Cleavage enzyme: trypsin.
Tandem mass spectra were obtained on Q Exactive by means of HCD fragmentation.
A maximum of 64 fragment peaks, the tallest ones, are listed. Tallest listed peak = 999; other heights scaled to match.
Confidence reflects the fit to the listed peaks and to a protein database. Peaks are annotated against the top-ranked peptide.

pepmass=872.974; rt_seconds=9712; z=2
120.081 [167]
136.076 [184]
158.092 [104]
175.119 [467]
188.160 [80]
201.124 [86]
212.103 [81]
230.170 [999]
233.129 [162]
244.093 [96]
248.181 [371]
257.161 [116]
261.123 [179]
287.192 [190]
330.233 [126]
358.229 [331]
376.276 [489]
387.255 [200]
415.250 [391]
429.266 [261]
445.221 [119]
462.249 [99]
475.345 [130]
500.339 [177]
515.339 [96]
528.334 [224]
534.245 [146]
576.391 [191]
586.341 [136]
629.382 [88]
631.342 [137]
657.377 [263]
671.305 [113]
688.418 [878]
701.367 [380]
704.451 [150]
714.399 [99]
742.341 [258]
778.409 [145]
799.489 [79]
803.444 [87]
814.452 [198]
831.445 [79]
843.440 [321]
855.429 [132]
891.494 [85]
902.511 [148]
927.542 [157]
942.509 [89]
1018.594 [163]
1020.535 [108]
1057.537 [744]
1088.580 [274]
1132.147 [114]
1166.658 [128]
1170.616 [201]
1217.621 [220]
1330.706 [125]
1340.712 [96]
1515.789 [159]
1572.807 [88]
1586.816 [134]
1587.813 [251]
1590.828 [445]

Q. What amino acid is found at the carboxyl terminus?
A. Arginine, written R.

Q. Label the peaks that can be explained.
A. 230.170 (tag ion) | 688.418 (y6) | 1057.537 (b8) | 175.119 (y1) | 415.250 (b2) | 843.440 (b6) | 1088.580 (y10) | 657.377 (b4) | 528.334 (b3) | 1217.621 (y11) | 1170.616 (b9) | 387.255 (a2) | 287.192 (b1) | 500.339 (a3) | 902.511 (y8) | 1330.706 (y12) | 445.221 (y4-NH3) | 257.161 (y2-NH3) | 158.092 (y1-NH3) | 714.399 (b5) | 462.249 (y4) | 942.509 (b7) | 629.382 (a4) | 803.444 (y7)

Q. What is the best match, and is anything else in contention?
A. {"(+229.16)-GQIEGEVDLIGMVR": "99%"}